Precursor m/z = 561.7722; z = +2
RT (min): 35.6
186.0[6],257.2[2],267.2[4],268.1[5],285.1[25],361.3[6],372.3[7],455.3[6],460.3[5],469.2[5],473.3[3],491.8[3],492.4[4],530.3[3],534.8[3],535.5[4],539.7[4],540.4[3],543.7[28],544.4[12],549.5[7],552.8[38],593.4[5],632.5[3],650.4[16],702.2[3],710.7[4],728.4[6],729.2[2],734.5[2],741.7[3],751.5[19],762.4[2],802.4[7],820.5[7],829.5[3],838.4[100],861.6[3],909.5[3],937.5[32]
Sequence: NAVSTGTMWR, probability 99%
Molecular formula: C47H75N15O15S | Mass error: +1.0 ppm | Matched intensity: 73% | Bond coverage: 7 of 9 | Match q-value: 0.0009 | Order taken from the database: N1-A2, W9-R10
Peak annotations: {"b2": 186.0, "a3": 257.2, "b3-H2O": 267.2, "b3-NH3": 268.1, "b3": 285.1, "y2": 361.3, "b4": 372.3, "b5-H2O": 455.3, "b5": 473.3, "y3": 492.4, "b6": 530.3, "precursor-H2O++": 552.8, "y4": 593.4, "y5-H2O": 632.5, "y5": 650.4, "y6": 751.5, "b8": 762.4, "y7-H2O": 820.5, "y7": 838.4, "y8": 937.5}

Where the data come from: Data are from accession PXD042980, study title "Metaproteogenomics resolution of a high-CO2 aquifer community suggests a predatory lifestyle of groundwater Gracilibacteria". Filter protein extraction (SDS, sonication, TCA precipitation), SDS-PAGE with ten gel slices per lane, in-gel trypsin digestion; C18 nanoLC (82 min gradient) on LTQ Orbitrap Elite, CID top 20 DDA. Experimental condition: organism: groundwater microbial community; material: filtered groundwater biomass; setting: high-CO2 cold-water geyser groundwater; extract: SDS protein extract, in-gel tryptic digest. The proteins had been digested by trypsin. Data were collected with CID fragmentation on LTQ Orbitrap Elite. The fragment scans are low resolution (about ±0.5 m/z).